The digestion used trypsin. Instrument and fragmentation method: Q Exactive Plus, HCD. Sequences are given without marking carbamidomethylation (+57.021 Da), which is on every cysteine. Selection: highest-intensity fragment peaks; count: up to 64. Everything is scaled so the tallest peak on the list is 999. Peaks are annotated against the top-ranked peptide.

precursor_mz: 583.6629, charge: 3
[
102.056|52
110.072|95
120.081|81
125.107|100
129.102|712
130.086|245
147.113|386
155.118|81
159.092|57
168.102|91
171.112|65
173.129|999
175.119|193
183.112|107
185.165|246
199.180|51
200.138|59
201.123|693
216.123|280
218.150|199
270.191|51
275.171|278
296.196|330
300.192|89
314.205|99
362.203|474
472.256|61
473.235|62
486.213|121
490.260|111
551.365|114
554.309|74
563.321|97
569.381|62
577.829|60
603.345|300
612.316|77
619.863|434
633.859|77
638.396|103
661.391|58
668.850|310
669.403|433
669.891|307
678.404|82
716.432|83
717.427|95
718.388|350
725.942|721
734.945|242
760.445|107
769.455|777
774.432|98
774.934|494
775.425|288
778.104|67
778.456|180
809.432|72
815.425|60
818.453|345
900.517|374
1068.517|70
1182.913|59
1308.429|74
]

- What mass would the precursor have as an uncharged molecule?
  1747.967 Da, i.e. (m/z − 1.00728) × 3.

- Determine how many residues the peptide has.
  It has 16 residues.

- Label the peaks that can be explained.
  [(147.113, "y1"), (218.150, "y2"), (275.171, "y3"), (362.203, "y4"), (490.260, "y5"), (603.345, "y6"), (716.432, "y7"), (900.517, "y9"), (612.316, "y11++"), (668.850, "y12++"), (718.388, "y13++"), (774.934, "y14++"), (818.453, "y15++"), (201.123, "b2"), (314.205, "b3"), (129.102, "y1-H2O"), (130.086, "y1-NH3"), (200.138, "y2-H2O"), (472.256, "y5-H2O"), (473.235, "y5-NH3"), (563.321, "y11-H3PO4++"), (619.863, "y12-H3PO4++"), (669.403, "y13-H3PO4++"), (725.942, "y14-H3PO4++"), (769.455, "y15-H3PO4++"), (809.432, "y15-H2O++"), (183.112, "b2-H2O"), (296.196, "b3-H2O"), (717.427, "b14-H3PO4++"), (173.129, "a2"), (270.191, "internal IR"), (300.192, "internal SLV")]

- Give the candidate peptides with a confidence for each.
  LSLVIRS[Phospho]PSLLQSGAK
P(correct): 95%

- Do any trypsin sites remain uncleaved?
  The sequence shows 1: after R6.